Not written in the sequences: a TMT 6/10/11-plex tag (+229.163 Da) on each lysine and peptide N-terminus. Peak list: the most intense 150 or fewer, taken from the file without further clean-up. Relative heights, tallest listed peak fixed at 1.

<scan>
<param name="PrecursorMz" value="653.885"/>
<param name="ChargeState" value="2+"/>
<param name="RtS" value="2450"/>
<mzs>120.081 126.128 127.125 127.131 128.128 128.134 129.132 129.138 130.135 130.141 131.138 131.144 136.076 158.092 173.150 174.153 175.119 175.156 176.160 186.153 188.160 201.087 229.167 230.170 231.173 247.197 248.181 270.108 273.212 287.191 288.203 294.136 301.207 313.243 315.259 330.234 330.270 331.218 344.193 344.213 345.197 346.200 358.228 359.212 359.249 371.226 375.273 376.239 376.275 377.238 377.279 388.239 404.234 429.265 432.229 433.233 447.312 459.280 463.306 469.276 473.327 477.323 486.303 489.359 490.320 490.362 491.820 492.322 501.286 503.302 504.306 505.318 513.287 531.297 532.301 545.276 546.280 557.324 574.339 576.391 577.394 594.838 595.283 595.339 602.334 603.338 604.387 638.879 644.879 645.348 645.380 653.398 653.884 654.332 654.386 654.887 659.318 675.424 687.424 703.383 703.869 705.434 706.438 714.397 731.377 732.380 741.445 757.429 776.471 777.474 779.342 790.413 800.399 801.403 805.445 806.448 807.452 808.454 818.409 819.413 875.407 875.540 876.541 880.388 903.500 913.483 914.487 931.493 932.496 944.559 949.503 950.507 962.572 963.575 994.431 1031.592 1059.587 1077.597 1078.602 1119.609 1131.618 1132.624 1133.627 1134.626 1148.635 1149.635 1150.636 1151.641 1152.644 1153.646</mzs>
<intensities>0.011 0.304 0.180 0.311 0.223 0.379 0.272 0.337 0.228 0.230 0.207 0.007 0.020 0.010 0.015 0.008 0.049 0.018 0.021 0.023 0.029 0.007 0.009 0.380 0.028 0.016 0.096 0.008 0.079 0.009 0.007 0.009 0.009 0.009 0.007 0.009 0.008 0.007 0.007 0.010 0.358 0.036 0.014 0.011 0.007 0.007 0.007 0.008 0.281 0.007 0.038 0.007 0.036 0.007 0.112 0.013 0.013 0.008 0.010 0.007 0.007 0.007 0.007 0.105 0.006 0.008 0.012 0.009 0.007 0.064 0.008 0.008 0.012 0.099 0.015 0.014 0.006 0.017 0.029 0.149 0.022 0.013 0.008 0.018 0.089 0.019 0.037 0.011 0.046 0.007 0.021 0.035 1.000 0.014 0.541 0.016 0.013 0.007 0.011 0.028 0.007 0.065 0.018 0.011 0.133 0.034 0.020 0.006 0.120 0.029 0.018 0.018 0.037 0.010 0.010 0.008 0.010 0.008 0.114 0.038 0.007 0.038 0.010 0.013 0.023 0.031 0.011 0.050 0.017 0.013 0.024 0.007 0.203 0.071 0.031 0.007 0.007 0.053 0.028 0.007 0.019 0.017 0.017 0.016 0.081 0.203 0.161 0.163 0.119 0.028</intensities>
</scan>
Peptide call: DSVAESIK, very strong, 99%
Modifications: only the fixed ones | Chemical formula: C51[13C]8H101N11[15N]2O19 | Backbone bonds with an ion: 7 of 7 | Protein: Microtubule-associated protein futsch (futsch, Q9W596) | Position in protein: 3193-3200 | Protein's organism: Drosophila melanogaster | Precursor neutral mass: 1305.755 Da
Interpreted peaks:
  653.884 prec 2+
  654.386 prec 2+ 13C
  230.170 cleaved tag
  128.134 reporter ion
  345.197 b1
  129.138 reporter ion
  127.131 reporter ion
  126.128 reporter ion
  376.275 y1
  129.132 reporter ion
  130.141 reporter ion
  130.135 reporter ion
  128.128 reporter ion
  131.138 reporter ion
  962.572 y7
  127.125 reporter ion
  576.391 y3
  731.377 b5
  776.471 y5
  818.409 b6
  432.229 b2
  489.359 y2
  531.297 b3
  602.334 b4
  963.575 y7 13C
  705.434 y4
  503.302 a3
  931.493 b7
  644.879 prec-H2O 2+
  875.540 y6
  377.279 y1 13C
  819.413 b6 13C
  800.399 b6-H2O
  346.200 b1 13C
  404.234 a2
  732.380 b5 13C
  913.483 b7-H2O
  574.339 a4
  777.474 y5 13C
  703.383 a5
  231.173 cleaved tag 13C
  903.500 a7
  577.394 y3 13C
  645.380 prec-H2O 2+ 13C
  603.338 b4 13C
  706.438 y4 13C
  790.413 a6
  932.496 b7 13C
  654.887 prec 2+ 13C2
  532.301 b3 13C
  433.233 b2 13C
  944.559 y7-H2O
  513.287 b3-H2O
  914.487 b7-H2O 13C
  687.424 y4-H2O
  801.403 b6-H2O 13C
  344.213 y4-H2O 2+
  876.541 y6 13C
  490.362 y2 13C
  504.306 a3 13C
  131.144 reporter ion
  201.087 AE internal
  429.265 y6-H2O 2+
  359.249 y1-NH3

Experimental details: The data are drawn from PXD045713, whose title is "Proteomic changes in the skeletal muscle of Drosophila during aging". Source species: Drosophila melanogaster. Conditions of this sample: run type: fraction series; strain: w1118; material: thorax (skeletal muscle), male; mixed conditions: age 1 week and 8 weeks; fraction: 7. Digestion of the proteins employed trypsin. MS instrument: Orbitrap Fusion | fragmentation: HCD.